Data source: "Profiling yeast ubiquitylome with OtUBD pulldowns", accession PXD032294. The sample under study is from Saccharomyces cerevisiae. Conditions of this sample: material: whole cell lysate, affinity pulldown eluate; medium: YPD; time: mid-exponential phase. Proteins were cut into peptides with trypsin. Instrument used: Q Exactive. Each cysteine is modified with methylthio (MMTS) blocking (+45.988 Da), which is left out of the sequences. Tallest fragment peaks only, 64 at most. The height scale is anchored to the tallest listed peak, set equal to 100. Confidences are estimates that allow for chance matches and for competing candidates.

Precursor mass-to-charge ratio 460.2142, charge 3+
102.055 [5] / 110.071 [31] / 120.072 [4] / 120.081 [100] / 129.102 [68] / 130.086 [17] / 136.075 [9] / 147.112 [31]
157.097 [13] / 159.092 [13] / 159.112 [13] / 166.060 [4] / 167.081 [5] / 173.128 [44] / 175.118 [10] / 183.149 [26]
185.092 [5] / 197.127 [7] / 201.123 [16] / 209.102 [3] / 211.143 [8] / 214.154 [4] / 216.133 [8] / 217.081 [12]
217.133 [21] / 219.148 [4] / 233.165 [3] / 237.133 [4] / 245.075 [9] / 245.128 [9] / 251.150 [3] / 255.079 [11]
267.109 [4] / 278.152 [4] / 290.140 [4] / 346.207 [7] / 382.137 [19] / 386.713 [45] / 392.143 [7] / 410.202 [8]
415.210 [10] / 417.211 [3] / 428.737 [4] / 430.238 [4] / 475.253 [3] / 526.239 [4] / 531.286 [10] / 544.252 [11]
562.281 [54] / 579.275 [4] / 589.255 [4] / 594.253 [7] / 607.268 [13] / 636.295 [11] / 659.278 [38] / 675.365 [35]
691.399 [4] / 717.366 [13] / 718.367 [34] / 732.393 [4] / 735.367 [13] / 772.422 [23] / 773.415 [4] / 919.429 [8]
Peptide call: SKDEFIDEHMK - 99%
Theoretical neutral mass: 1377.6235 Da
Error: -2.0 ppm
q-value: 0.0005
Taxon: Saccharomyces cerevisiae
Observed mass: 1377.621 Da
Identified fragments: y1 at 147.11 | y2 at 278.15 | y3 at 415.21 | y4 at 544.25 | y5 at 659.28 | y7 at 919.43 | b2 at 216.13 | b5 at 607.27 | y1-H2O at 129.10 | y1-NH3 at 130.09 | y4-H2O at 526.24 | b5-H2O at 589.26 | a5 at 579.28 | int DEH at 382.14 | int DEF at 392.14 | E immonium at 102.06 | H immonium at 110.07 | F immonium at 120.08